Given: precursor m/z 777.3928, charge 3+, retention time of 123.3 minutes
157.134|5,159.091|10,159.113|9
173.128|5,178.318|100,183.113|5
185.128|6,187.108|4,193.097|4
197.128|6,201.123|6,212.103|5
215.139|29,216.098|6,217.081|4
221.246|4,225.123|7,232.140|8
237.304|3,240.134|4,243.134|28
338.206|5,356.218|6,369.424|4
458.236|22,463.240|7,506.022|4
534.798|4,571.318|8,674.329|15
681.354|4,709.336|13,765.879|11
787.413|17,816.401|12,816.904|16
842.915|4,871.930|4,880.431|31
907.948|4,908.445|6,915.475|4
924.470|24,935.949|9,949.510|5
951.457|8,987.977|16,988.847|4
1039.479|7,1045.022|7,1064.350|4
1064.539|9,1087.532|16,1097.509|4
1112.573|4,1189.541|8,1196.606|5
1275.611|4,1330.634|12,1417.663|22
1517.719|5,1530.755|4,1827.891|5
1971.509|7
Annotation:
  232.140 y2 +GR
  458.236 y4 +PE
  674.329 y6 +CL
  787.413 y7 +L
  924.470 y8 +H
  1087.532 y9 +Y
  1330.634 y11 +GW
  1417.663 y12 +S
  709.336 y12^2
  1530.755 y13 +L
  765.879 y13^2
  816.401 y14^2 +T
  987.977 y18^2
  243.134 b2 +EL
  356.218 b3 +L
  880.431 b16^2
  842.915 y15-H2O^2
  935.949 y17-NH3^2
  225.123 b2-H2O
  338.206 b3-H2O
  681.354 b7-H2O
  215.139 a2
  173.128 internal LS-CO
  183.113 internal LS-H2O
  201.123 internal LS
  216.098 internal SQ
  159.091 immonium W
  816.904 y14^2 isotope
ID: ELLSQGATLSGWYHLCLPEGR - confident, 99%
Mods: none
Formula: C104H160N28O31S
Calculated monoisotopic mass: 2329.1525 Da
Mass error: +1.7 ppm
Matched intensity: 56%
Bonds covered: 13 of 20
Source protein: Ficolin-3 (FCN3, O75636)
Residues: 95-115
Protein's organism: Homo sapiens
Neutral mass: 2329.157 Da
Residues whose order the peaks leave open: E1-L2, S4-A7, G11-W12, P18-E19, G20-R21

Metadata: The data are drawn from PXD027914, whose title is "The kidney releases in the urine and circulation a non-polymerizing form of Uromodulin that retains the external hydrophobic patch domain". Sampled organism(s): Homo sapiens. Digestion protease: trypsin. Method used for fragmentation: HCD.